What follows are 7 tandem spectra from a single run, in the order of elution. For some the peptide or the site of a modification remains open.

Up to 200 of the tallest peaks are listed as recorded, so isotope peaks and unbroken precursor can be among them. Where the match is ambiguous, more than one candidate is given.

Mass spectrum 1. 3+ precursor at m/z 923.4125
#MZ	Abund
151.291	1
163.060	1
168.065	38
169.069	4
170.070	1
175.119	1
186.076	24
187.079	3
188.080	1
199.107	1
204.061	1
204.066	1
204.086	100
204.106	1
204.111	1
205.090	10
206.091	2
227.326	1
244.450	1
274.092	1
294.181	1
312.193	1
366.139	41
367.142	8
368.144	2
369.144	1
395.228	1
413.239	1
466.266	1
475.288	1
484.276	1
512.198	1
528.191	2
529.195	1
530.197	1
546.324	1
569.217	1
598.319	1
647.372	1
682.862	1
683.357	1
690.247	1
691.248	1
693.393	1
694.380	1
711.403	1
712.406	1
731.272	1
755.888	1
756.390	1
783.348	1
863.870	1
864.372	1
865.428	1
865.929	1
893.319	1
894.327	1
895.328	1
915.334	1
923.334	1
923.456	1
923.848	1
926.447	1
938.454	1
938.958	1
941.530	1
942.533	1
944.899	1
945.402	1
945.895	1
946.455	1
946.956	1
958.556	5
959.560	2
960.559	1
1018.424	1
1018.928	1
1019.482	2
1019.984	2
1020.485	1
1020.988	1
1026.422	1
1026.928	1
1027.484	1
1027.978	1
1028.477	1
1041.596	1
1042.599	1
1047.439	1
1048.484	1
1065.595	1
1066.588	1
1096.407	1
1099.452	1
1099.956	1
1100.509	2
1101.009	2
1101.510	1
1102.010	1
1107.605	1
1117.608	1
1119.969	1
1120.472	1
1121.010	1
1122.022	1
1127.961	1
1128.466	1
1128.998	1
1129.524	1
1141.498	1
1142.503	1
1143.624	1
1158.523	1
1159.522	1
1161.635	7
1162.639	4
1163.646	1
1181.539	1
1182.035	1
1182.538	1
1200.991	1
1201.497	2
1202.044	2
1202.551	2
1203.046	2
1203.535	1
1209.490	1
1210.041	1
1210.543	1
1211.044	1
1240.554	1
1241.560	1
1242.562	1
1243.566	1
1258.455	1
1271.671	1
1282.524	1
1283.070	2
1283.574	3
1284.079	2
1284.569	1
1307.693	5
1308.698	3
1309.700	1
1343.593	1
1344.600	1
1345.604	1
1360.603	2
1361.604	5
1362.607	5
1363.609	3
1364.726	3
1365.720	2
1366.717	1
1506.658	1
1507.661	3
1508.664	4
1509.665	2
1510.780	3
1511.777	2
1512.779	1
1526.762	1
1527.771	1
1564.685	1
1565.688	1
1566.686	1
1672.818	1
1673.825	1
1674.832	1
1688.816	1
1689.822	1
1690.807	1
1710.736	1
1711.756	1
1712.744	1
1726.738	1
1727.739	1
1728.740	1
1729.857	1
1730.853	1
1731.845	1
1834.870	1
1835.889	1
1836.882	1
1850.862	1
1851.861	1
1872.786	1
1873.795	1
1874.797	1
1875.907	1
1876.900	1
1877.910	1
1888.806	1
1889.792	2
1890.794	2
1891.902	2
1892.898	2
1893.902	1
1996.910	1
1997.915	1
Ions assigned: no assignments
ID: unassigned
Precursor neutral mass: 2767.216 Da

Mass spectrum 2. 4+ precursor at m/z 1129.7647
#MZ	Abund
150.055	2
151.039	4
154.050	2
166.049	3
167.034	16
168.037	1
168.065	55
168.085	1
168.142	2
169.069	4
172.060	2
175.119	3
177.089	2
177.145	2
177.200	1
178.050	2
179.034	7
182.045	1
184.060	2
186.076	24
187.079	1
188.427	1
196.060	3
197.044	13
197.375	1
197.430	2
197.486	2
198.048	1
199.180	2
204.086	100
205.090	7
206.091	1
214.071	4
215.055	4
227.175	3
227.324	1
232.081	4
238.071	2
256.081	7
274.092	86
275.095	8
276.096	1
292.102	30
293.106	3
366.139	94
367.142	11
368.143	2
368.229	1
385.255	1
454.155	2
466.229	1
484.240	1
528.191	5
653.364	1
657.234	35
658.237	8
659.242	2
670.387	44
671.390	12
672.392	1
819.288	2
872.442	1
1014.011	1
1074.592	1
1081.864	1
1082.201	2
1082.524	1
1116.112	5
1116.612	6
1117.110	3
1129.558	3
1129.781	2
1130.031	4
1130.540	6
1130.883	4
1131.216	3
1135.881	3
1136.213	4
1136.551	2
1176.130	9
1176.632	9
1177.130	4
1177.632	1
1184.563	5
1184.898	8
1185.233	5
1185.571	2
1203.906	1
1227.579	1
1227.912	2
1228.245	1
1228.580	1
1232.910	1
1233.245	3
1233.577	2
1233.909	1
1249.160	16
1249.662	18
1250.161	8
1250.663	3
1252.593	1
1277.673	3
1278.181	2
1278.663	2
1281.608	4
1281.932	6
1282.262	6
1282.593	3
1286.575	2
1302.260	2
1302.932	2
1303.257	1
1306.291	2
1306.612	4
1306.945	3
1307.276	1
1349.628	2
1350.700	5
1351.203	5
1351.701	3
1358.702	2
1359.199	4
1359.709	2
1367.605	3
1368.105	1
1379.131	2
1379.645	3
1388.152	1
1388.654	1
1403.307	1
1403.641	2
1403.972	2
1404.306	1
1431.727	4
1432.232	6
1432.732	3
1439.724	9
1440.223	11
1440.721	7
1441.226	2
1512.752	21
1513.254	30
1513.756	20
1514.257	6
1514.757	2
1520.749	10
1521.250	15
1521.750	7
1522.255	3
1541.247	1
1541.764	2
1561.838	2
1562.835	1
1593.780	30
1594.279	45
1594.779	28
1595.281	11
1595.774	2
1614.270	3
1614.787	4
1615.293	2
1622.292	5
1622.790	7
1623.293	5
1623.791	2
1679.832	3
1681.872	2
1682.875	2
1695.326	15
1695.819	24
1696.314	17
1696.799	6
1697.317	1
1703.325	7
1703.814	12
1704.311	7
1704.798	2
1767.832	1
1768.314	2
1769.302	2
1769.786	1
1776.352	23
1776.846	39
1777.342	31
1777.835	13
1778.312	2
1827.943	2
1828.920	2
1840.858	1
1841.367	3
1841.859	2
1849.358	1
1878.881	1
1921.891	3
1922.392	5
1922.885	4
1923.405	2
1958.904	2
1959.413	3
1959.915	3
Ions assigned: y1 +R (175.119), y3 +PL (385.255), y6 +PTS (670.387), y8 +SD (872.442), b2 +II (227.175), y3-NH3 (368.229), y6-NH3 (653.364), a2 (199.180), HexNAc-2H2O oxonium (168.065), HexNAc-H2O oxonium (186.076), HexNAc oxonium (204.086), NeuAc-H2O oxonium (274.092), NeuAc oxonium (292.102), HexHexNAc oxonium (366.139), Hex2HexNAc oxonium (528.191), HexHexNAcNeuAc oxonium (657.234), Y0++ (1074.592), Y1++ (1176.130), Y1+Fuc++ (1249.160), Y2++ (1277.673), Y2+Fuc++ (1350.700), Y3++ (1358.702), Y4++ (1439.724), Y5++ (1520.749), HexNAc-2H2O oxonium iso1 (169.069), HexNAc-H2O oxonium iso1 (187.079), HexNAc oxonium iso1 (205.090), HexNAc oxonium iso2 (206.091), NeuAc-H2O oxonium iso1 (275.095), NeuAc-H2O oxonium iso2 (276.096), NeuAc oxonium iso1 (293.106), HexHexNAc oxonium iso1 (367.142), HexHexNAc oxonium iso2 (368.143), HexHexNAcNeuAc oxonium iso1 (658.237), HexHexNAcNeuAc oxonium iso2 (659.242), y6 iso1 (671.390), y6 iso2 (672.392), Y1++ iso1 (1176.632), Y1++ iso2 (1177.130), Y1++ iso3 (1177.632), Y1+Fuc++ iso1 (1249.662), Y1+Fuc++ iso2 (1250.161), Y1+Fuc++ iso3 (1250.663), Y2++ iso1 (1278.181), Y2+Fuc++ iso1 (1351.203), Y2+Fuc++ iso2 (1351.701), Y3++ iso1 (1359.199), Y3++ iso2 (1359.709), Y4++ iso1 (1440.223), Y4++ iso2 (1440.721), Y4++ iso3 (1441.226), Y5++ iso1 (1521.250), Y5++ iso2 (1521.750), Y5++ iso3 (1522.255)
ID: IIVPLNNRENISDPTSPLR with an N-glycan of about 2368 Da, composition not settled - highly likely
Precursor neutral mass: 4515.030 Da

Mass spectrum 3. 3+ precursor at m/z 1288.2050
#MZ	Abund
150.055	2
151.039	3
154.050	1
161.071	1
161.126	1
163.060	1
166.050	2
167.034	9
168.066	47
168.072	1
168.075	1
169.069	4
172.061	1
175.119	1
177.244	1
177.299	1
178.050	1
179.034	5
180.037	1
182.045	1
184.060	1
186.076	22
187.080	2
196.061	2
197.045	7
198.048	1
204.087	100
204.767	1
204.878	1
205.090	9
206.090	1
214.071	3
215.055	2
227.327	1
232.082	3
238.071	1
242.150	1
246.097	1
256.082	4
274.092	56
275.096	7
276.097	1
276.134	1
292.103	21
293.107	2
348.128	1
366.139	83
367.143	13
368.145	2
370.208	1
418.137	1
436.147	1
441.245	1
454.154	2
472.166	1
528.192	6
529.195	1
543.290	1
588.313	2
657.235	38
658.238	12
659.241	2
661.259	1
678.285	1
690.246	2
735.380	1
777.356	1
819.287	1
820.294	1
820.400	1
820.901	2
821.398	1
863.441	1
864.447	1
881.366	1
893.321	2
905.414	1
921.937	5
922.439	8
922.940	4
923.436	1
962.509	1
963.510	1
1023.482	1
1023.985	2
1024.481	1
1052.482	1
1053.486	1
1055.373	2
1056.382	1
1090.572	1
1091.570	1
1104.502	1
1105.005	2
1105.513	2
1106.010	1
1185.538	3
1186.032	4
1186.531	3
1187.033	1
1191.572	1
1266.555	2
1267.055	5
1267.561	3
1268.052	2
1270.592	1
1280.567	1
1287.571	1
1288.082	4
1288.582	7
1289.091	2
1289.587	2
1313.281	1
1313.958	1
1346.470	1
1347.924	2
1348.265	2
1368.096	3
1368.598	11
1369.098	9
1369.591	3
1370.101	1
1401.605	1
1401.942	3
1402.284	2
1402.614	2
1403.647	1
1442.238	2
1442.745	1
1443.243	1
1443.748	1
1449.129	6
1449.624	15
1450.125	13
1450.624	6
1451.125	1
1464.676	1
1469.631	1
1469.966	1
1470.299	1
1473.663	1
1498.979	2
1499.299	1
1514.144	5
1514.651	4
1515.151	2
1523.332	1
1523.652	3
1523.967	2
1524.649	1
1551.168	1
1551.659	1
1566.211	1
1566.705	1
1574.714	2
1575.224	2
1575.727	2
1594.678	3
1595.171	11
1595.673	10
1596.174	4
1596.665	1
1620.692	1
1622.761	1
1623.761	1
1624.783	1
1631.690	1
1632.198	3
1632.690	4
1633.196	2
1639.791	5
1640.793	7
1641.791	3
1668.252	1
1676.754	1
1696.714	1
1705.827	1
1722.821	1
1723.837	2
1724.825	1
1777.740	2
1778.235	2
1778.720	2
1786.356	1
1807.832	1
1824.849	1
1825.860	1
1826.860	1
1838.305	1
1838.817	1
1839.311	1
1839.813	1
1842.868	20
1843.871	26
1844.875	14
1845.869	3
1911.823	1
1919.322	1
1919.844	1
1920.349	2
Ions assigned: b3 +AGL (242.150), b5 +QA (441.245), b6 +F (588.313), b7 +F (735.380), b8 +Q (863.441), b9 +V (962.509), HexNAc-2H2O oxonium (168.066), HexNAc-H2O oxonium (186.076), HexNAc oxonium (204.087), HexHexNAc oxonium (366.139), Hex2HexNAc oxonium (528.192), Y1++ (921.937), Y2++ (1023.482), Y3++ (1104.502), Y4++ (1185.538), Y5++ (1266.555), Y0 (1639.791), Y1 (1842.868), FQ internal (276.134), GLQA internal (370.208), QEC(cam) internal (418.137), HexNAc-2H2O oxonium iso1 (169.069), HexNAc-H2O oxonium iso1 (187.080), HexNAc oxonium iso1 (205.090), HexHexNAc oxonium iso1 (367.143), HexHexNAc oxonium iso2 (368.145), Hex2HexNAc oxonium iso1 (529.195), b8 iso1 (864.447), Y1++ iso1 (922.439), Y1++ iso2 (922.940), Y1++ iso3 (923.436), b9 iso1 (963.510), Y2++ iso1 (1023.985), Y2++ iso2 (1024.481), Y3++ iso1 (1105.005), Y3++ iso2 (1105.513), Y3++ iso3 (1106.010), Y4++ iso1 (1186.032), Y4++ iso2 (1186.531), Y4++ iso3 (1187.033), Y5++ iso1 (1267.055), Y5++ iso2 (1267.561), Y5++ iso3 (1268.052), Y0 iso1 (1640.793), Y0 iso2 (1641.791), Y1 iso1 (1843.871), Y1 iso2 (1844.875), Y1 iso3 (1845.869)
ID: AGLQAFFQVQEC(cam)NK, glycosylated (about 2223 Da of glycan, composition uncertain) - highly likely
Precursor neutral mass: 3861.593 Da

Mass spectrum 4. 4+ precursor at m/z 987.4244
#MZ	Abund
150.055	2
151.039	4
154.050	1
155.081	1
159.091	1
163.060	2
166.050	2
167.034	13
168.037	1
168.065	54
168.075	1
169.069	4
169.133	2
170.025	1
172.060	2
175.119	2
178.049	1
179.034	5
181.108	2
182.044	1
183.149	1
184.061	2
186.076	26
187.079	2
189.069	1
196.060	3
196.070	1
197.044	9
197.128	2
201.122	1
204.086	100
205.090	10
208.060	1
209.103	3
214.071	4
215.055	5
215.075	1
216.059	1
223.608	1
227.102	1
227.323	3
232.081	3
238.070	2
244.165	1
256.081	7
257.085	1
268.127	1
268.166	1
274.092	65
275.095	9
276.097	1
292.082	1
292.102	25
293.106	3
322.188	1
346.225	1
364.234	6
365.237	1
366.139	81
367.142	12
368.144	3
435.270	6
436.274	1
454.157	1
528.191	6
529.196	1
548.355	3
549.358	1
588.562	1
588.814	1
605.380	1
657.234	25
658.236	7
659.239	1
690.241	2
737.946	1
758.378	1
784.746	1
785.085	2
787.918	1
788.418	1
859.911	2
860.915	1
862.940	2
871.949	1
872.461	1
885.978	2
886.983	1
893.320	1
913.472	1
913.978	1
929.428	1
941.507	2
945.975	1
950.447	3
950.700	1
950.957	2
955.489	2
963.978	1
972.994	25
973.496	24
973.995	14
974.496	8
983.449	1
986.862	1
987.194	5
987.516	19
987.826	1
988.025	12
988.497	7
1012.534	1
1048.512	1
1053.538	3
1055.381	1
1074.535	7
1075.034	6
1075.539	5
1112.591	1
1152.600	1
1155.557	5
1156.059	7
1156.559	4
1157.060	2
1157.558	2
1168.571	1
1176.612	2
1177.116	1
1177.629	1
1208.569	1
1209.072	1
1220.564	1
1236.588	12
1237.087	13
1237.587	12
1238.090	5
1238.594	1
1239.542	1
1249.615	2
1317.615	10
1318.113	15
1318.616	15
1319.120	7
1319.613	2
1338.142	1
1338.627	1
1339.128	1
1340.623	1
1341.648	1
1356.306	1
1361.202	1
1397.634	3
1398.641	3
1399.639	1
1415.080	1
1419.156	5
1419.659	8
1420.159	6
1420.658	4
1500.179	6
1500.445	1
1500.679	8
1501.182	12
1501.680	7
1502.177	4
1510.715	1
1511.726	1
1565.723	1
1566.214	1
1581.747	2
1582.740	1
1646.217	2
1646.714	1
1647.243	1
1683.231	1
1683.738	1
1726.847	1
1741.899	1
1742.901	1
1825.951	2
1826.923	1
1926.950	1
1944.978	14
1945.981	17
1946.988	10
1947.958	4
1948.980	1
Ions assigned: y1 +R (175.119), b3 +LLH (364.234), b4 +A (435.270), b5 +L (548.355), b11 (1152.600), b3-H2O (346.225), HexNAc-2H2O oxonium (168.065), HexNAc-H2O oxonium (186.076), HexNAc oxonium (204.086), NeuAc-H2O oxonium (274.092), NeuAc oxonium (292.102), HexHexNAc oxonium (366.139), Hex2HexNAc oxonium (528.191), HexHexNAcNeuAc oxonium (657.234), Y1++ (972.994), Y2++ (1074.535), Y3++ (1155.557), Y4++ (1236.588), Y5++ (1317.615), Y0 (1741.899), Y1 (1944.978), HA-CO internal (181.108), GM internal (189.069), HA internal (209.103), LHA internal (322.188), HexNAc-2H2O oxonium iso1 (169.069), HexNAc-H2O oxonium iso1 (187.079), HexNAc oxonium iso1 (205.090), NeuAc-H2O oxonium iso1 (275.095), NeuAc-H2O oxonium iso2 (276.097), NeuAc oxonium iso1 (293.106), b3 iso1 (365.237), HexHexNAc oxonium iso1 (367.142), HexHexNAc oxonium iso2 (368.144), b4 iso1 (436.274), Hex2HexNAc oxonium iso1 (529.196), b5 iso1 (549.358), HexHexNAcNeuAc oxonium iso1 (658.236), HexHexNAcNeuAc oxonium iso2 (659.239), Y1++ iso1 (973.496), Y1++ iso2 (973.995), Y1++ iso3 (974.496), Y2++ iso1 (1075.034), Y2++ iso2 (1075.539), Y3++ iso1 (1156.059), Y3++ iso2 (1156.559), Y3++ iso3 (1157.060), Y4++ iso1 (1237.087), Y4++ iso2 (1237.587), Y4++ iso3 (1238.090), Y5++ iso1 (1318.113), Y5++ iso2 (1318.616), Y5++ iso3 (1319.120), Y0 iso1 (1742.901), Y1 iso1 (1945.981), Y1 iso2 (1946.988)
ID: LLHALGGDDFLGMLN(HexNAc4Hex5NeuAc2)R - highly likely
Mass error: -0.5 ppm
Precursor neutral mass: 3945.668 Da
Order taken from the database: L1-H3, G6-L11, G12-N15

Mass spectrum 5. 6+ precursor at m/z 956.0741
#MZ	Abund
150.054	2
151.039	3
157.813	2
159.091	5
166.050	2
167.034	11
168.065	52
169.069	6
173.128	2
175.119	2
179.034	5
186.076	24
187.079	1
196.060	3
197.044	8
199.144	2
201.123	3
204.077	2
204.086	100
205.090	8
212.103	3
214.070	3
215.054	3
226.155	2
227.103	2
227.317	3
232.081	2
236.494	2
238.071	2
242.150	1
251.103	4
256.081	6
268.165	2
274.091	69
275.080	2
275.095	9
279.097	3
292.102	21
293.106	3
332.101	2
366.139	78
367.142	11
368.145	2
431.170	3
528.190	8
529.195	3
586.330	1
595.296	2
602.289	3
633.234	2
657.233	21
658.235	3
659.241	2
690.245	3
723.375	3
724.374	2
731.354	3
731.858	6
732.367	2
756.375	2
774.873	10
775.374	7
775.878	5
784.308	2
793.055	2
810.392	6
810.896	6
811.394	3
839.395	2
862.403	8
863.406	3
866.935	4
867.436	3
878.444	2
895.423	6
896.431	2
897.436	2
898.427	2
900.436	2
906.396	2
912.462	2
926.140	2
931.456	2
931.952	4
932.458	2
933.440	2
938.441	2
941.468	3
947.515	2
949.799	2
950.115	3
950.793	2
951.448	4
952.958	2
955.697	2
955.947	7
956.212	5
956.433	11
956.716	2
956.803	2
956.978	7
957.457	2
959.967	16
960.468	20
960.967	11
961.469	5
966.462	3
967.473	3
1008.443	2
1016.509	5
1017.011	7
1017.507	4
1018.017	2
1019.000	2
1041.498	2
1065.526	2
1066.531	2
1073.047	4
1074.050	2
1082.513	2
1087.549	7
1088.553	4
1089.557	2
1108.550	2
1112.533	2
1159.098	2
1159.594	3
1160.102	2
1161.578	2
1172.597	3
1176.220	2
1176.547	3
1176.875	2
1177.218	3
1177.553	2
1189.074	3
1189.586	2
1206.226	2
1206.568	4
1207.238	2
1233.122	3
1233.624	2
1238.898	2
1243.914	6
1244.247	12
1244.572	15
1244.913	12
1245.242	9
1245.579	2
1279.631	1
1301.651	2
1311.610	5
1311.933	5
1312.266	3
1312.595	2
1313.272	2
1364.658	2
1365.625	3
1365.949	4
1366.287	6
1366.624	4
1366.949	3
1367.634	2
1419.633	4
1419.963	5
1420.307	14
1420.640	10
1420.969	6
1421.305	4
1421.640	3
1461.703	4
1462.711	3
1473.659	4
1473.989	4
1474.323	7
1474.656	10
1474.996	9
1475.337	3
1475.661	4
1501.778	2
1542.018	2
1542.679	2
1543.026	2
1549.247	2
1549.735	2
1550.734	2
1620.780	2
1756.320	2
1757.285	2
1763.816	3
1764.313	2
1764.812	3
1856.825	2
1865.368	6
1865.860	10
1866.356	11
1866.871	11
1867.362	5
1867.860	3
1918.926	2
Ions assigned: y1 +R (175.119), y5 (602.289), y7 +PY (862.403), y9 +PK (1087.549), y11 +NY (1364.658), y12 +P (1461.703), y12++ (731.354), y13++ +S (774.873), y14++ +A (810.392), y15++ +I (866.935), y16++ +E (931.456), y17 +G (1918.926), y17++ (959.967), y18++ +I (1016.509), y19++ +L (1073.047), y21++ +TA (1159.098), y25+++ (912.462), y26+++ +S (941.468), b2 +NC(cam) (275.080), b3 +G (332.101), b4 +V (431.170), y17-NH3++ (951.448), HexNAc-2H2O oxonium (168.065), HexNAc-H2O oxonium (186.076), HexNAc oxonium (204.086), NeuAc-H2O oxonium (274.091), NeuAc oxonium (292.102), HexHexNAc oxonium (366.139), Hex2HexNAc oxonium (528.190), HexHexNAcNeuAc oxonium (657.233), Y0+++ (1176.220), Y1+++ (1243.914), Y2+++ (1311.610), Y3+++ (1365.625), Y4+++ (1419.633), Y5+++ (1473.659), Y0++ (1763.816), Y1++ (1865.368), PN internal (212.103), PK internal (226.155), PE internal (227.103), HexNAc-2H2O oxonium iso1 (169.069), HexNAc-H2O oxonium iso1 (187.079), HexNAc oxonium iso1 (205.090), NeuAc-H2O oxonium iso1 (275.095), NeuAc oxonium iso1 (293.106), HexHexNAc oxonium iso1 (367.142), HexHexNAc oxonium iso2 (368.145), Hex2HexNAc oxonium iso1 (529.195), HexHexNAcNeuAc oxonium iso1 (658.235), HexHexNAcNeuAc oxonium iso2 (659.241), y13++ iso1 (775.374), y13++ iso2 (775.878), y14++ iso1 (810.896), y14++ iso2 (811.394), y7 iso1 (863.406), y15++ iso1 (867.436), y16++ iso1 (931.952), y16++ iso2 (932.458), y17++ iso1 (960.468), y17++ iso2 (960.967), y17++ iso3 (961.469), y18++ iso1 (1017.011), y18++ iso2 (1017.507), y18++ iso3 (1018.017), y9 iso1 (1088.553), y9 iso2 (1089.557), y21++ iso1 (1159.594), y21++ iso2 (1160.102), Y0+++ iso1 (1176.547), Y0+++ iso2 (1176.875), Y0+++ iso3 (1177.218), Y1+++ iso1 (1244.247), Y1+++ iso2 (1244.572), Y1+++ iso3 (1244.913), Y2+++ iso1 (1311.933), Y2+++ iso2 (1312.266), Y2+++ iso3 (1312.595), Y3+++ iso1 (1365.949), Y3+++ iso2 (1366.287), Y3+++ iso3 (1366.624), Y4+++ iso1 (1419.963), Y4+++ iso2 (1420.307), Y4+++ iso3 (1420.640), y12 iso1 (1462.711), Y5+++ iso1 (1473.989), Y5+++ iso2 (1474.323), Y5+++ iso3 (1474.656), Y0++ iso1 (1764.313), Y0++ iso2 (1764.812), Y1++ iso1 (1865.860), Y1++ iso2 (1866.356), Y1++ iso3 (1866.871)
ID: NC(cam)GVN(HexNAc4Hex5NeuAc2)C(cam)SGDVFTALIGEIASPNYPKPYPENSR - highly likely
Mass error: -0.1 ppm
Precursor neutral mass: 5730.401 Da
Order taken from the database: N1-C2, N5-C6, G8-F11, T12-A13, N22-Y23, P24-K25, P26-Y27, P28-S31

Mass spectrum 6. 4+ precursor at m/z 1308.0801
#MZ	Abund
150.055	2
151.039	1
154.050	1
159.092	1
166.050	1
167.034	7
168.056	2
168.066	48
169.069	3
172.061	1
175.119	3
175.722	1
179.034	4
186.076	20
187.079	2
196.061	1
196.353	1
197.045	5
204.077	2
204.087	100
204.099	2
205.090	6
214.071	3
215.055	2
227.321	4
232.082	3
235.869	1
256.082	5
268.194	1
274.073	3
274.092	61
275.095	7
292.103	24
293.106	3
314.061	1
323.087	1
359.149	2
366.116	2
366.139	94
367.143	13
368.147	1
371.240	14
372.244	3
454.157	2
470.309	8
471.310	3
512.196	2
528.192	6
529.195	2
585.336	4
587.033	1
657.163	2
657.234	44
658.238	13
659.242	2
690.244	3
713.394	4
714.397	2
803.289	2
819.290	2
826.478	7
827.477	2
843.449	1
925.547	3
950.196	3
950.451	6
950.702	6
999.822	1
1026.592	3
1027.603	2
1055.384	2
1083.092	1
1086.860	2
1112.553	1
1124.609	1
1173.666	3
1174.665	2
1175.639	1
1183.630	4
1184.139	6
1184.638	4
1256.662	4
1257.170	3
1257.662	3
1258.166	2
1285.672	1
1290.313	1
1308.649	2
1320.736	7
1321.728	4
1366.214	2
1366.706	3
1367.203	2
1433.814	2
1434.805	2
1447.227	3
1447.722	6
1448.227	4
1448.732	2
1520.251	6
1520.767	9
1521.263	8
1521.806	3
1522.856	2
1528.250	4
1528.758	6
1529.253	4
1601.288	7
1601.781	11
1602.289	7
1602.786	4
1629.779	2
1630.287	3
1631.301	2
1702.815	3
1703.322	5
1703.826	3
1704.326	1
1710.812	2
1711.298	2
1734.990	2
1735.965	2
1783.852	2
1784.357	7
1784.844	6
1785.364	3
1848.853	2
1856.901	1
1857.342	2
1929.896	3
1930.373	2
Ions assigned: y1 +R (175.119), y3 +PV (371.240), y4 +V (470.309), y5 +D (585.336), y6 +Q (713.394), y7 +L (826.478), y8 +V (925.547), y9 +T (1026.592), y10 +F (1173.666), y11 +F (1320.736), y12 +L (1433.814), y15 +TLS (1734.990), HexNAc-2H2O oxonium (168.066), HexNAc-H2O oxonium (186.076), HexNAc oxonium (204.087), NeuAc-H2O oxonium (274.092), NeuAc oxonium (292.103), HexHexNAc oxonium (366.139), HexHexNAcFuc oxonium (512.196), Hex2HexNAc oxonium (528.192), HexHexNAcNeuAc oxonium (657.234), Y1++ (1183.630), Y1+Fuc++ (1256.662), Y4++ (1447.227), Y5++ (1528.250), HexNAc-2H2O oxonium iso1 (169.069), HexNAc-H2O oxonium iso1 (187.079), HexNAc oxonium iso1 (205.090), NeuAc-H2O oxonium iso1 (275.095), NeuAc oxonium iso1 (293.106), HexHexNAc oxonium iso1 (367.143), HexHexNAc oxonium iso2 (368.147), y3 iso1 (372.244), y4 iso1 (471.310), Hex2HexNAc oxonium iso1 (529.195), HexHexNAcNeuAc oxonium iso1 (658.238), HexHexNAcNeuAc oxonium iso2 (659.242), y6 iso1 (714.397), y7 iso1 (827.477), y9 iso1 (1027.603), y10 iso1 (1174.665), Y1++ iso1 (1184.139), Y1++ iso2 (1184.638), Y1+Fuc++ iso1 (1257.170), Y1+Fuc++ iso2 (1257.662), Y1+Fuc++ iso3 (1258.166), y11 iso1 (1321.728), y12 iso1 (1434.805), Y4++ iso1 (1447.722), Y4++ iso2 (1448.227), Y4++ iso3 (1448.732), Y5++ iso1 (1528.758), Y5++ iso2 (1529.253)
ID: VSNQTLSLFFTVLQDVPVR carrying about 3065 Da of N-glycan of unsettled composition, taking the precursor as the M+1 isotope peak - highly likely
Precursor neutral mass: 5228.291 Da

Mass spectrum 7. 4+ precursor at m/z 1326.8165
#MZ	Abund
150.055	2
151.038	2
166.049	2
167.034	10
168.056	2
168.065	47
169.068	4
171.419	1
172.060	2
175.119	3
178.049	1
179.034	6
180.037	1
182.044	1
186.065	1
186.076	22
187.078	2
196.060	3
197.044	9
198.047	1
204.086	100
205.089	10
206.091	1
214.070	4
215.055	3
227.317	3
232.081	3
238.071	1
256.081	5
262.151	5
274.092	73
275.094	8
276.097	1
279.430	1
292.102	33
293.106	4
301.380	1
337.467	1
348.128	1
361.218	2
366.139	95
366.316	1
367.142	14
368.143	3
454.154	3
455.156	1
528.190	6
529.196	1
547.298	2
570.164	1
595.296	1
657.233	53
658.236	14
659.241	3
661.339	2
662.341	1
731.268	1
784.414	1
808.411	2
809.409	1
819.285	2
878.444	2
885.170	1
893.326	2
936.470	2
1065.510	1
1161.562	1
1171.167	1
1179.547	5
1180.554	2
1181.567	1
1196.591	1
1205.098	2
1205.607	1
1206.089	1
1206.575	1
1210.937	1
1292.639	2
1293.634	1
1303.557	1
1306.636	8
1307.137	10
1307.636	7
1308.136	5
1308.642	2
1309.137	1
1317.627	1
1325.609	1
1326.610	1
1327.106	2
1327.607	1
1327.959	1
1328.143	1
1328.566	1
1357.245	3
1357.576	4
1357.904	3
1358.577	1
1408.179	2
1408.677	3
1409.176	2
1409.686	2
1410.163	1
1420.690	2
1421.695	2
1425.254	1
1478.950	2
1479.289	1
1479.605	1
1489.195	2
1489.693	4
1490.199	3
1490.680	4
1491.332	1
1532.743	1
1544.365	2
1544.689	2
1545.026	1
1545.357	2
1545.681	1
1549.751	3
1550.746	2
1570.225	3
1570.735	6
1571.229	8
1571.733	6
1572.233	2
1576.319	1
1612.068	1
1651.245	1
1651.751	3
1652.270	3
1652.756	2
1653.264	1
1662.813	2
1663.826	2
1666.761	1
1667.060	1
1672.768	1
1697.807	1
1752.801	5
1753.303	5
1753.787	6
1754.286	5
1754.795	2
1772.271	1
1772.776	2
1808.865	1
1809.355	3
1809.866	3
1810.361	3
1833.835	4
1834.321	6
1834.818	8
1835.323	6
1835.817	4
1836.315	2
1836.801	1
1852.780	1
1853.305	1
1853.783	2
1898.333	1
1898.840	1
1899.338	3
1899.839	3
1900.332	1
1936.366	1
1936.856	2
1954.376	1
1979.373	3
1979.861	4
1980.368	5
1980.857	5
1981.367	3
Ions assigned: y1 +R (175.119), y2 +S (262.151), y3 +V (361.218), y4 +W (547.298), y5 +N (661.339), y6 +F (808.411), y7 +Q (936.470), y8 +E (1065.510), y9 +N (1179.547), y10 +L (1292.639), y11 +Q (1420.690), y12 +E (1549.751), y13 +L (1662.813), HexNAc-2H2O oxonium (168.065), HexNAc-H2O oxonium (186.076), HexNAc oxonium (204.086), NeuAc-H2O oxonium (274.092), NeuAc oxonium (292.102), HexHexNAc oxonium (366.139), Hex2HexNAc oxonium (528.190), HexHexNAcNeuAc oxonium (657.233), Y0++ (1205.098), Y1++ (1306.636), Y2++ (1408.179), Y3++ (1489.195), Y4++ (1570.225), Y5++ (1651.245), HexNAc-2H2O oxonium iso1 (169.068), HexNAc-H2O oxonium iso1 (187.078), HexNAc oxonium iso1 (205.089), HexNAc oxonium iso2 (206.091), NeuAc-H2O oxonium iso1 (275.094), NeuAc-H2O oxonium iso2 (276.097), NeuAc oxonium iso1 (293.106), HexHexNAc oxonium iso1 (367.142), HexHexNAc oxonium iso2 (368.143), Hex2HexNAc oxonium iso1 (529.196), HexHexNAcNeuAc oxonium iso1 (658.236), HexHexNAcNeuAc oxonium iso2 (659.241), y5 iso1 (662.341), y6 iso1 (809.409), y9 iso1 (1180.554), y9 iso2 (1181.567), Y0++ iso1 (1205.607), y10 iso1 (1293.634), Y1++ iso1 (1307.137), Y1++ iso2 (1307.636), Y1++ iso3 (1308.136), Y2++ iso1 (1408.677), Y2++ iso2 (1409.176), Y2++ iso3 (1409.686), y11 iso1 (1421.695), Y3++ iso1 (1489.693), Y3++ iso2 (1490.199), y12 iso1 (1550.746), Y4++ iso1 (1570.735), Y4++ iso2 (1571.229), Y4++ iso3 (1571.733), Y5++ iso1 (1651.751), y13 iso1 (1663.826)
ID: MLNTSSLLEQLNEQFNWVSR carrying about 2895 Da of N-glycan of unsettled composition - highly likely
Precursor neutral mass: 5303.237 Da

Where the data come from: Sample conditions: material: plasma. The enzyme used for digestion was trypsin. The fragments were produced by HCD.